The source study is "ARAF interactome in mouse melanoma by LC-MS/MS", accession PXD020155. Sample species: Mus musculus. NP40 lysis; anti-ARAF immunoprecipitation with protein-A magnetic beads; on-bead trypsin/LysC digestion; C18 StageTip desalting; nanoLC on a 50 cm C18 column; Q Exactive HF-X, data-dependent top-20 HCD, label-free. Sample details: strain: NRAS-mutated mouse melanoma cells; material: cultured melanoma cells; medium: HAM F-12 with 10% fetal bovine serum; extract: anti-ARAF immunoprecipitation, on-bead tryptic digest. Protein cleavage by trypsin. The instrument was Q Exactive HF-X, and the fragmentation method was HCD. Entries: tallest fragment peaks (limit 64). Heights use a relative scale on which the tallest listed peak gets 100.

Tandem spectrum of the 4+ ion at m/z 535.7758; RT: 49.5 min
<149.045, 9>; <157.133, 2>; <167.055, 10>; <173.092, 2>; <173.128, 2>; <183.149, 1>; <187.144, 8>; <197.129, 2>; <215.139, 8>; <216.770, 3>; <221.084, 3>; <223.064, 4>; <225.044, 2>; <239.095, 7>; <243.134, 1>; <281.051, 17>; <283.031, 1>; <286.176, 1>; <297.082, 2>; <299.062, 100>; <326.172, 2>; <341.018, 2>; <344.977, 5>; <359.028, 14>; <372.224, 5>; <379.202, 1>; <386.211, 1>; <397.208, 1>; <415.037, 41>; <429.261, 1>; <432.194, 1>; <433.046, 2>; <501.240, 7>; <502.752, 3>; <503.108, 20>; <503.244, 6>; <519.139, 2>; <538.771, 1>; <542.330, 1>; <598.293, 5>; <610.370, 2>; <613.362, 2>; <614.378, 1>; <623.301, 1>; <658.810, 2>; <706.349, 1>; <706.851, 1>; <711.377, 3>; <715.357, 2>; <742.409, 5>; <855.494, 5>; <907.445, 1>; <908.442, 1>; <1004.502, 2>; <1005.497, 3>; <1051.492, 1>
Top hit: RTQDPLLAGHTGLDNFEQK (90%)
Mods: none | Molecular formula: C92H146N28O31 | Calculated monoisotopic mass: 2139.0709 Da | Precursor mass error: +1.5 ppm | Matched intensity: 7% | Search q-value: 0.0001 | Organism: Mus musculus | Neutral mass: 2139.074 Da | Order taken from the database: R1-Q3, G9-H10, T11-K19
Peak labels:
501.240: b4+
598.293: b5+
711.377: b6+
715.357: y13++
658.810: y12++
706.851: y13-NH3++
706.349: y13-H2O++
1051.492: y9+
386.211: b3+
623.301: y11++
Likely co-fragmented peptide: TLIEAGLPQK, charge 2, m/z 535.32; its peaks: b2+ 215.139, y3+ 372.224, y5+ 542.330, y6+ 613.362, y7+ 742.409, y8+ 855.494